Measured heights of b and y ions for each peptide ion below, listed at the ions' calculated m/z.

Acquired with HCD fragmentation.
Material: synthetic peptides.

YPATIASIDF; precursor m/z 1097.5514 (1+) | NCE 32
166.086 2 y1
261.123 49 b2
281.113 15 y2
332.160 46 b3
394.197 3 y3
433.208 100 b4
546.292 39 b5
552.266 2 y5
617.329 31 b6
665.350 2 y6
704.361 19 b7
817.445 4 b8
932.472 11 b9
934.488 3 y9

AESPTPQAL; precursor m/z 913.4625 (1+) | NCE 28
201.087 1 b2
288.119 2 b3
331.198 2 y3
385.172 1 b4
428.250 100 y4
486.219 6 b5
529.298 4 y5
583.272 1 b6
626.351 30 y6
711.331 6 b7
713.383 15 y7
782.368 11 b8

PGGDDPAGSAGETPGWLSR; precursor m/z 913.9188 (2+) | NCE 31
155.081 6 b2
175.119 4 y1
212.103 4 b3
262.151 6 y2
327.130 25 b4
375.235 8 y3
442.157 100 b5
539.210 2 b6
561.314 2 y4
610.247 7 b7
618.336 2 y5
644.818 1 y13(2+)
667.268 4 b8
693.344 12 y14(2+)
715.389 29 y6
750.857 1 y15(2+)
754.300 4 b9
816.436 14 y7
825.337 3 b10
865.392 1 y18(2+)
882.359 1 b11
945.479 3 y8
1002.500 17 y9
1011.401 3 b12
1073.537 13 y10
1112.449 3 b13
1160.569 8 y11
1217.591 18 y12
1266.523 1 b15
1288.628 7 y13
1385.681 52 y14
1500.708 3 y15
1672.756 1 y17
1729.778 1 y18